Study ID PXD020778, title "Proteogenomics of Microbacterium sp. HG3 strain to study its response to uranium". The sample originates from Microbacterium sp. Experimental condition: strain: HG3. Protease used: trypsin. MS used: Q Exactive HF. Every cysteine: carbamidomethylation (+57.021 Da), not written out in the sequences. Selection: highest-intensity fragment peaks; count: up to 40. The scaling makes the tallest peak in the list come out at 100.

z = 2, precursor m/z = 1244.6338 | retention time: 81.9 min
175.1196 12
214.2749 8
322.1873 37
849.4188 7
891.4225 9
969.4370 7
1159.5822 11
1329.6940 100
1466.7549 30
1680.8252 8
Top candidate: IADYPFTTLHPNLGVVQQGDFR
How sure: 0.60
Fragment annotation: y(1) (175.1196); y(2) (322.1873); y(7) (849.4188); b(8)-H2O (891.4225); b(10) (1159.5822); y(12) (1329.6940); y(13) (1466.7549)